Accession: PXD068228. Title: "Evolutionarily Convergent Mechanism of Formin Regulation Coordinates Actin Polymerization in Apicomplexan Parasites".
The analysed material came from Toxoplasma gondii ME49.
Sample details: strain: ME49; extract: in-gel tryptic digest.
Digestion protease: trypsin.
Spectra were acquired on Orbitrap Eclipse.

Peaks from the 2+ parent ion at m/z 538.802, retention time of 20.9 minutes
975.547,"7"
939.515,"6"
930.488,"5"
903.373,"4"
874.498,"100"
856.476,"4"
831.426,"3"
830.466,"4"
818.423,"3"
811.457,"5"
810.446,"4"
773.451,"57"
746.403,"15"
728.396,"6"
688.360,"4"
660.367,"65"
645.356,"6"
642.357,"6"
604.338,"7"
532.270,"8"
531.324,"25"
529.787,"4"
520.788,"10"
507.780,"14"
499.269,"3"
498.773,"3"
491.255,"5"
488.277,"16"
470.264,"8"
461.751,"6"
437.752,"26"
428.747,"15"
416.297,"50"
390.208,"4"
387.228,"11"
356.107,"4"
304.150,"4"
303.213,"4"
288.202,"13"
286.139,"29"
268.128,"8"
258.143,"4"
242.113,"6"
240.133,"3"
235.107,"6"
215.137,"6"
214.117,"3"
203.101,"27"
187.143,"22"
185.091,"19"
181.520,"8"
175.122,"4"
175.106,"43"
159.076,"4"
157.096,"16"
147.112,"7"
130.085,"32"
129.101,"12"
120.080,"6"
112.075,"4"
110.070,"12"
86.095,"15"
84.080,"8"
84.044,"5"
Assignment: TTTLEDLRK
Confidence: 0.99
Not ruled out: none
Elemental formula: C45H81N13O17
Calculated mass: 1075.5873 Da
Intensity explained: 72%
Backbone bonds with an ion: 8 of 8
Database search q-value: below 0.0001
Taxon: Toxoplasma gondii
Precursor neutral mass: 1075.589 Da
Residues whose order the peaks leave open: none
Labelled peaks:
975.547,"7" <y8>
939.515,"6" <n/a>
930.488,"5" <b8>
903.373,"4" <n/a>
874.498,"100" <y7>
856.476,"4" <n/a>
831.426,"3" <n/a>
830.466,"4" <n/a>
818.423,"3" <n/a>
811.457,"5" <n/a>
810.446,"4" <n/a>
773.451,"57" <y6>
746.403,"15" <n/a>
728.396,"6" <n/a>
688.360,"4" <n/a>
660.367,"65" <y5>
645.356,"6" <n/a>
642.357,"6" <y5-H2O>
604.338,"7" <n/a>
532.270,"8" <n/a>
531.324,"25" <y4>
529.787,"4" <n/a>
520.788,"10" <n/a>
507.780,"14" <n/a>
499.269,"3" <n/a>
498.773,"3" <n/a>
491.255,"5" <n/a>
488.277,"16" <y8++>
470.264,"8" <n/a>
461.751,"6" <n/a>
437.752,"26" <y7++>
428.747,"15" <y7-H2O++>
416.297,"50" <y3>
390.208,"4" <n/a>
387.228,"11" <y6++>
356.107,"4" <n/a>
304.150,"4" <b3>
303.213,"4" <y2>
288.202,"13" <n/a>
286.139,"29" <b3-H2O>
268.128,"8" <n/a>
258.143,"4" <n/a>
242.113,"6" <n/a>
240.133,"3" <n/a>
235.107,"6" <n/a>
215.137,"6" <int(TL)>
214.117,"3" <n/a>
203.101,"27" <b2>
187.143,"22" <int(TL-CO)>
185.091,"19" <b2-H2O>
181.520,"8" <n/a>
175.122,"4" <n/a>
175.106,"43" <a2>
159.076,"4" <n/a>
157.096,"16" <n/a>
147.112,"7" <y1>
130.085,"32" <y1-NH3>
129.101,"12" <y1-H2O>
120.080,"6" <n/a>
112.075,"4" <n/a>
110.070,"12" <n/a>
86.095,"15" <L/I immonium>
84.080,"8" <K-NH3 immonium>
84.044,"5" <E-H2O immonium>